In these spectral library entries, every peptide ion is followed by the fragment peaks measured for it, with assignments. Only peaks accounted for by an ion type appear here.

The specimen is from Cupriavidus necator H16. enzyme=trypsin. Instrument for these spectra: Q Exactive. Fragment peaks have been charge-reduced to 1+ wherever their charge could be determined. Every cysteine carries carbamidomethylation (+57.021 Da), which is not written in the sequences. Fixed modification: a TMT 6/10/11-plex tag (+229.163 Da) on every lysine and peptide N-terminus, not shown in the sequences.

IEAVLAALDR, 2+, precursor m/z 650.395
(102.056 80) E immonium
(158.093 44) y1-NH3
(175.120 376) y1
(230.171 308) cleaved tag
(273.121 44) y2-NH3
(315.261 92) a1
(343.256 105) b1
(472.299 81) b2
(543.336 84) b3
(642.404 149) b4
(755.489 141) b5
(798.531 173) a6
(826.526 110) b6
(828.496 70) y8
(869.567 120) a7
(897.565 64) b7
(957.537 108) y9
(1125.674 41) b9
(1299.787 1000) p
Estimated confidence: almost certain, 99%

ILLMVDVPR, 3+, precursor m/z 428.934
(104.054 388) M immonium
(112.088 37) R-NH3 immonium
(158.093 79) y1-NH3
(175.120 328) y1
(230.171 334) cleaved tag
(255.146 406) y2-NH3
(272.173 324) y2
(315.261 198) a1
(343.256 561) b1
(354.215 43) y3-NH3
(371.242 634) y3
(456.340 1000) b2
(486.269 452) y4
(541.429 79) a3
(569.424 816) b3
(585.337 297) y5
(700.464 205) b4
(716.377 102) y6
Estimated confidence: almost certain, 99%

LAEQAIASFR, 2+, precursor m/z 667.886
(101.072 84) Q immonium
(102.056 92) E immonium
(112.088 79) R-NH3 immonium
(120.082 310) F immonium
(158.093 177) y1-NH3
(175.120 549) y1
(230.171 1000) cleaved tag
(315.261 143) a1
(343.256 195) b1
(414.293 84) b2
(543.335 108) b3
(671.392 152) b4
(742.431 242) b5
(792.436 97) y7
(992.515 131) y9
Estimated confidence: almost certain, 99%